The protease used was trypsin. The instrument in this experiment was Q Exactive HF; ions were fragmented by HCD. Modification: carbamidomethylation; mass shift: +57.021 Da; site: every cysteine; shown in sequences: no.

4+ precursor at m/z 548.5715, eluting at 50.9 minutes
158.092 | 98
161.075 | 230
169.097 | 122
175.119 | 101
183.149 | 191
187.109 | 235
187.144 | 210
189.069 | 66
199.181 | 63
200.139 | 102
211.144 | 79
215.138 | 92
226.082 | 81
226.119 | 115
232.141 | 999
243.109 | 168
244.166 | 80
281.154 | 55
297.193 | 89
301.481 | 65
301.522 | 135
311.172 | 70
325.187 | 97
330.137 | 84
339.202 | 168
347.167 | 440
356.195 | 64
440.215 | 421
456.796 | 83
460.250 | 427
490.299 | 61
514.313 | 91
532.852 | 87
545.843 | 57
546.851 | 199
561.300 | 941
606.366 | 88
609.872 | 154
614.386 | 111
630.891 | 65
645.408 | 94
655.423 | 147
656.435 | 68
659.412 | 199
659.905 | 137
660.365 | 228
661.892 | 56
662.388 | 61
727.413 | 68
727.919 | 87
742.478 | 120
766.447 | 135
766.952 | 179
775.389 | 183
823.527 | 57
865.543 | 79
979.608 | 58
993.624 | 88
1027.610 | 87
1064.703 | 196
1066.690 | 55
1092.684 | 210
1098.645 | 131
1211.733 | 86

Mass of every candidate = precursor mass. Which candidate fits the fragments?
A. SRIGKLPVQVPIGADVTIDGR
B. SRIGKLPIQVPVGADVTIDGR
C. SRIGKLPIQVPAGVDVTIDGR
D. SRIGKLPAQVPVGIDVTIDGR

It is C, SRIGKLPIQVPAGVDVTIDGR. Totals of matched b and y ions: 12 for A, 13 for B, 15 for C and 11 for D.

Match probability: 99%
Fragment ions:
ion	m/z
y1-NH3	158.092
internal PA	169.097
y1	175.119
internal LP-CO	183.149
internal TI-CO	187.144
internal LP	211.144
internal TI	215.138
internal PAG	226.119
y2	232.141
y5(2+)	281.154
internal QVP	325.187
y3-NH3	330.137
internal PIQ	339.202
y3	347.167
internal PAGVD	440.215
y4	460.250
b10(2+)	546.851
y5	561.300
b12(2+)	630.891
b6	655.423
b13(2+)	659.412
y6	660.365
b15(2+)	766.447
b15(2+) isotope	766.952
y7	775.389
b9	993.624
b10	1092.684